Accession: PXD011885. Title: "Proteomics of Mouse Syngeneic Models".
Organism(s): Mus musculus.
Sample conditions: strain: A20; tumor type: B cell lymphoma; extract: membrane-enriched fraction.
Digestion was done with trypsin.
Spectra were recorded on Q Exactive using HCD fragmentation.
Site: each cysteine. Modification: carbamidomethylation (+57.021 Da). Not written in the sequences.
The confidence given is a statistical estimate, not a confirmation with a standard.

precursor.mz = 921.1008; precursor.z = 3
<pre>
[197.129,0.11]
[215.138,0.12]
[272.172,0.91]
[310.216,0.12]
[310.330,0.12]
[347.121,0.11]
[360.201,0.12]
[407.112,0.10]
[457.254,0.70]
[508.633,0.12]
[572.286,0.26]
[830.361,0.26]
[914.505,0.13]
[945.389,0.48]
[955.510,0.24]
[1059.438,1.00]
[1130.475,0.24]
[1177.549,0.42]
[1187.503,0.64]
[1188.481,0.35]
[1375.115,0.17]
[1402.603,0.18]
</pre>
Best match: LTLSGSDSVILGDTTNGANDEEDGQPR (fairly high)
Modified residues: none; Monoisotopic mass: 2760.2686 Da; Mass error: +4.3 ppm; Explained intensity: 78%; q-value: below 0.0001; Source protein: Serine incorporator 3 (Serinc3, Q9QZI9); Position in protein: 364-390; Observed mass: 2760.281 Da; Stretches of unproven order: L1-T2, L3-T14, T15-N16, G24-Q25, P26-R27
Identified fragments: 197.129 -> b2-H2O, 215.138 -> b2, 272.172 -> y2, 310.216 -> b3-H2O, 347.121 -> int(SGSD), 457.254 -> y4, 572.286 -> y5, 830.361 -> y7, 945.389 -> y8, 955.510 -> b10-H2O, 1059.438 -> y9, 1130.475 -> y10, 1187.503 -> y11, 1402.603 -> y13